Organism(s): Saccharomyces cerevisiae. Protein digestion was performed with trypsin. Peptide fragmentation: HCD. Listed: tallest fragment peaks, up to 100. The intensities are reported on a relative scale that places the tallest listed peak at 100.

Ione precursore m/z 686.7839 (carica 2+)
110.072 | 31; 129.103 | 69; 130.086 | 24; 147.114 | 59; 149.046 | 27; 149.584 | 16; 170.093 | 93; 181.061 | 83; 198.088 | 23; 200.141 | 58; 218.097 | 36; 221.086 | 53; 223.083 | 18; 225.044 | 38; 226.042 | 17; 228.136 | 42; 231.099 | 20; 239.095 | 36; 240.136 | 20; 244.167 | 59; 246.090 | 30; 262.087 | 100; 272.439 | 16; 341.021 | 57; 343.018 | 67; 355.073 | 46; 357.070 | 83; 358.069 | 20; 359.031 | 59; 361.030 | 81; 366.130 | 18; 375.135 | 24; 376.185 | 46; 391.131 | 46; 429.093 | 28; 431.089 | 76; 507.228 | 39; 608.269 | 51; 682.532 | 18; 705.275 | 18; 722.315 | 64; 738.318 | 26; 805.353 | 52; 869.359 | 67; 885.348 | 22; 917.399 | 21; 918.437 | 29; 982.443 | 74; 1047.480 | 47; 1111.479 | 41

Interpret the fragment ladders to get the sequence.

The uncharged mass of the precursor at m/z 686.7839 (2+) is 1371.553 Da.

Reading from the C-terminal end, the y series starts at water plus a proton (19.018):
y1 147.114: +128.096 = K
y3 376.185: +229.071 = a gap, perhaps D + N
y4 507.228: +131.043 = M
y5 608.269: +101.041 = T
y6 722.315: +114.046 = N
y7 869.359: +147.044 = M(+15.99)
y8 982.443: +113.084 = L/I
y9 1111.479: +129.036 = E
How far from the last y ion to MH+? 261.08 = a gap, perhaps M(+15.99) + N

b ions, from the N-terminus, starting at a proton (1.007):
b2 262.087: +261.080 = a gap, perhaps M(+15.99) + N
b3 391.131: +129.044 = E

These steps get as far as [261.080 Da]ELM[+15.9949]NTM[229.071 Da]K, leaving the gaps open. L = Leu or Ile.

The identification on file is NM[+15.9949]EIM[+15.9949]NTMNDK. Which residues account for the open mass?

The gap of 261.080 is NM[+15.9949], calculated 261.078.
The gap of 229.071 is ND, calculated 229.070.
Its calculated mass is 1371.547 Da, and the precursor gives 1371.553.

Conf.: 95%
Explained peaks: b2 (262.09); y8 (982.44); y1-H2O (129.10); y7 (869.36); y6 (722.32); y1 (147.11); y7-CH4SO (805.35); y5 (608.27); y9-CH4SO (1047.48); b3 (391.13); y3 (376.19); y9 (1111.48); y4 (507.23); y8-CH4SO (918.44); y1-NH3 (130.09); b2-CH4SO (198.09)